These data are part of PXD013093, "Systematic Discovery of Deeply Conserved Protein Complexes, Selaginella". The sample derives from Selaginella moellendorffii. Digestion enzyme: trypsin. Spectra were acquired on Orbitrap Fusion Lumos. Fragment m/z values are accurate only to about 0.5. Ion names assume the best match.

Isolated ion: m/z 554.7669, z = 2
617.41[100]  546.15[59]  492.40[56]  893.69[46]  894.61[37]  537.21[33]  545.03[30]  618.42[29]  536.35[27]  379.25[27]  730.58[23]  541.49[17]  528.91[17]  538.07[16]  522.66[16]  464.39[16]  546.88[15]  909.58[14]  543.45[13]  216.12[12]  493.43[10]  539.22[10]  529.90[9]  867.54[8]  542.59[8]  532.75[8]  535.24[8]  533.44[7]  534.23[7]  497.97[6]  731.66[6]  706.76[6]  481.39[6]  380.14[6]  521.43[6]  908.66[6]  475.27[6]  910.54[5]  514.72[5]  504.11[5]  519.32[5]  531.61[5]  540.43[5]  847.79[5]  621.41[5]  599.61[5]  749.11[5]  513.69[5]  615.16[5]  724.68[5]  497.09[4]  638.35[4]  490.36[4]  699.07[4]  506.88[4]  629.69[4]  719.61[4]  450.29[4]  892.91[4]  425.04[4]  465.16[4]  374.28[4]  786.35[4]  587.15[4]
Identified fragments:
617.41,y5
730.58,y6
893.69,y7
216.12,b2
379.25,b3
492.40,b4
374.28,y3-NH3
475.27,b4-NH3
464.39,a4
546.15,prec-H2O 2+
380.14,b3 isotope
493.43,b4 isotope
618.42,y5 isotope
731.66,y6 isotope
Best candidate: SQYIPEESR
Reliability: fairly high
Other contenders: n/a
Calculated monoisotopic mass: 1107.5197 Da
Intensity explained: 47%
Bond coverage: 3 of 8
Measured neutral mass: 1107.519 Da
Order taken from the database: S1-Q2, P5-R9